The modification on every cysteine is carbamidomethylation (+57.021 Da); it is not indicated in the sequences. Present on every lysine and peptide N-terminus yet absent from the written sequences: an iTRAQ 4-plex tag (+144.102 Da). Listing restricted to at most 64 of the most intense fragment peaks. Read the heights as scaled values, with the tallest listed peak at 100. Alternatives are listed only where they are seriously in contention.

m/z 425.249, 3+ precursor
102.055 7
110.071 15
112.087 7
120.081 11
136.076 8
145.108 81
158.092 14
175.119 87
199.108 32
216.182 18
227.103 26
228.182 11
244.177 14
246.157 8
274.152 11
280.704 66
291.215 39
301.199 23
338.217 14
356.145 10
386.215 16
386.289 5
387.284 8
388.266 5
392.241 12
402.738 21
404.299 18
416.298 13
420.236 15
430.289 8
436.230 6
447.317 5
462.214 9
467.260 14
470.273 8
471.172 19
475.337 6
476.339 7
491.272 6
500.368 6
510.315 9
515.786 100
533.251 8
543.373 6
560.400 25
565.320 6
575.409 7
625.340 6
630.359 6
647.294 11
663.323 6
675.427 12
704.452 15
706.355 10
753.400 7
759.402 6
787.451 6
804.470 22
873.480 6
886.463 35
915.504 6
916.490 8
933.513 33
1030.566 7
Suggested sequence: VPEEDLKR
Reliability: 0.99
Chemical formula: C50[13C]6H96N14[15N]2O17
Monoisotopic mass: 1272.7281 Da
Protein match: T-complex protein 1 subunit eta (Cct7, P80313)
Location: 314-321
Observed mass: 1272.725 Da
Identified fragments: 515.786: y7++ | 175.119: y1+ | 145.108: cleaved tag | 280.704: y3++ | 933.513: y6+ | 199.108: PE-CO internal | 227.103: PE internal | 560.400: y3+ | 804.470: y5+ | 402.738: y5++ | 471.172: PEED internal | 216.182: a1+ | 467.260: y6++ | 158.092: y1-NH3+ | 338.217: y4++ | 244.177: b1+ | 675.427: y4+ | 356.145: PEE internal | 470.273: b3+ | 430.289: y2-NH3+ | 916.490: y6-NH3+ | 102.055: immonium E | 1030.566: y7+ | 112.087: immonium R-NH3 | 915.504: y6-H2O+ | 630.359: EDLK internal | 543.373: y3-NH3+ | 447.317: y2+ | 386.289: LK internal

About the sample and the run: The sample was obtained from Mus musculus. The proteins had been digested by trypsin. Instrument | Q Exactive.